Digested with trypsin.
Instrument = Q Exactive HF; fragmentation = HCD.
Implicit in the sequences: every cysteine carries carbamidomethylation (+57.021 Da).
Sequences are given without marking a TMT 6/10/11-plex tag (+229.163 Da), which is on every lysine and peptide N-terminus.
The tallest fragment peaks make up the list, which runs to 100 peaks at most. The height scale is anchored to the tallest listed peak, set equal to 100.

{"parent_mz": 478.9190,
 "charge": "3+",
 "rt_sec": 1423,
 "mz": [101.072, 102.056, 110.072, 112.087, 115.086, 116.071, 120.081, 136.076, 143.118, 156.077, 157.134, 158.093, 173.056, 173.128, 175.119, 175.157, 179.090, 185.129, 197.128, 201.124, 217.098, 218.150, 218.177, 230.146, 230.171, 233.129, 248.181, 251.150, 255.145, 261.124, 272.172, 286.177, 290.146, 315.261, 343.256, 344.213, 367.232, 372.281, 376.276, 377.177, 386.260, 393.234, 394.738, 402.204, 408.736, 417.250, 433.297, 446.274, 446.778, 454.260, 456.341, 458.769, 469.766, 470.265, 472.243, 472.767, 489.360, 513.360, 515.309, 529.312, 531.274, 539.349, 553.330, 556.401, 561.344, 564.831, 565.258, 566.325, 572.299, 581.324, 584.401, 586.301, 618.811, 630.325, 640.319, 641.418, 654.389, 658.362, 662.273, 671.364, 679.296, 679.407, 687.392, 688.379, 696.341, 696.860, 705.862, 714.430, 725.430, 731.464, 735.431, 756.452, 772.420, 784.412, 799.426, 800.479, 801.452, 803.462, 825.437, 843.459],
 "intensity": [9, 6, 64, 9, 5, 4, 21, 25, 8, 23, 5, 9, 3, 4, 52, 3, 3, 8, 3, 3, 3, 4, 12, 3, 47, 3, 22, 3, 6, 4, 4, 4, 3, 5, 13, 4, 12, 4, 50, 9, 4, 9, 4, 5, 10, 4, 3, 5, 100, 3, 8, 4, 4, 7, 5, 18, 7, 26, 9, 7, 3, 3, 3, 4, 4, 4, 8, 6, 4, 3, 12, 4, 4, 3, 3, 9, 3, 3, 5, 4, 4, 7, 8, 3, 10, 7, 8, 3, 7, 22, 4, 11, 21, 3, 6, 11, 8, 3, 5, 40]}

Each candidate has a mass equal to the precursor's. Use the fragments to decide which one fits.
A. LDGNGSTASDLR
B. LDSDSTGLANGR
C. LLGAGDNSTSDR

C.

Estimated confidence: high
Peak identities: 112.087 = Imm-R-NH3; 158.093 = y1-NH3; 175.119 = y1; 230.171 = whole tag; 290.146 = y2; 315.261 = a1; 343.256 = b1; 377.177 = y3; 456.341 = b2; 513.360 = b3; 556.401 = a4; 565.258 = y5; 584.401 = b4; 641.418 = b5; 662.273 = y6-NH3; 679.296 = y6; 756.452 = b6